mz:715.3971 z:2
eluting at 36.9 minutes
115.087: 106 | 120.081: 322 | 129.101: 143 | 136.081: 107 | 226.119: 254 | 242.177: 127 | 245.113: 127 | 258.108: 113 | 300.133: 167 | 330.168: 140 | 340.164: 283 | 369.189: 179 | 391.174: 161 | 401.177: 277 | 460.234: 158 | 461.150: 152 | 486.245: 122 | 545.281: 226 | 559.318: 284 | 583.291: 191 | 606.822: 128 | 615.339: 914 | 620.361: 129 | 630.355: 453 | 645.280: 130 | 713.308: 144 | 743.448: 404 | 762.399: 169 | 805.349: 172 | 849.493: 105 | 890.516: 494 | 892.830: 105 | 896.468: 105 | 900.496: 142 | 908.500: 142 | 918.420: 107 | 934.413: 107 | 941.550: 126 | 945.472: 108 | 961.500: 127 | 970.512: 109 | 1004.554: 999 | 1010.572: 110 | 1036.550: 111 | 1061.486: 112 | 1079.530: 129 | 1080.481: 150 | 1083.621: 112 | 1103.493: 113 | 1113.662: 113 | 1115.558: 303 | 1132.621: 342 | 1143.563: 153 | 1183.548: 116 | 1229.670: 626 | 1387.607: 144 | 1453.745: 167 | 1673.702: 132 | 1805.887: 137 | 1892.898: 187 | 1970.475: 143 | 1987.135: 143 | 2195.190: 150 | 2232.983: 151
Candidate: VTPQNFLAVLRGD
Confidence in the match: 0.99
Chemical formula: C64H104N18O19; Calculated monoisotopic mass: 1428.7725 Da; Precursor error: +5.0 ppm; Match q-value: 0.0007; Protein: Legumain (LGMN, Q99538); Residues: 108-120; Order taken from the database: V1-T2, G12-D13
Matched peaks:
115.087: 106 n/a | 120.081: 322 immonium F | 129.101: 143 n/a | 136.081: 107 n/a | 226.119: 254 int(PQ) | 242.177: 127 n/a | 245.113: 127 n/a | 258.108: 113 n/a | 300.133: 167 n/a | 330.168: 140 n/a | 340.164: 283 int(PQN) | 369.189: 179 n/a | 391.174: 161 n/a | 401.177: 277 n/a | 460.234: 158 n/a | 461.150: 152 n/a | 486.245: 122 n/a | 545.281: 226 n/a | 559.318: 284 y5 | 583.291: 191 n/a | 606.822: 128 y11-NH3^2 | 615.339: 914 y11^2 | 620.361: 129 b11^2 | 630.355: 453 y6 | 645.280: 130 n/a | 713.308: 144 n/a | 743.448: 404 y7 | 762.399: 169 n/a | 805.349: 172 n/a | 849.493: 105 n/a | 890.516: 494 y8 | 892.830: 105 n/a | 896.468: 105 n/a | 900.496: 142 n/a | 908.500: 142 n/a | 918.420: 107 n/a | 934.413: 107 n/a | 941.550: 126 n/a | 945.472: 108 n/a | 961.500: 127 n/a | 970.512: 109 b9 | 1004.554: 999 y9 | 1010.572: 110 n/a | 1036.550: 111 n/a | 1061.486: 112 n/a | 1079.530: 129 n/a | 1080.481: 150 n/a | 1083.621: 112 b10 | 1103.493: 113 n/a | 1113.662: 113 n/a | 1115.558: 303 y10-NH3 | 1132.621: 342 y10 | 1143.563: 153 n/a | 1183.548: 116 n/a | 1229.670: 626 y11 | 1387.607: 144 n/a | 1453.745: 167 n/a | 1673.702: 132 n/a | 1805.887: 137 n/a | 1892.898: 187 n/a | 1970.475: 143 n/a | 1987.135: 143 n/a | 2195.190: 150 n/a | 2232.983: 151 n/a

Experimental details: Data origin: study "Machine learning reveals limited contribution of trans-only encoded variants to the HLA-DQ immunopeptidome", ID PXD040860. Taxonomy: Homo sapiens. Sample conditions: run type: fraction series; strain: IHW09013; material: HLA-homozygous B lymphoblastoid cells; medium: RPMI with 15% fetal bovine serum and sodium pyruvate; extract: HLA-DQ-bound peptides (SPVL3 antibody affinity eluate); fraction: RP-HPLC fraction 27. These peptides were analyzed without prior protease digestion. Note that the instrument was TripleTOF 5600.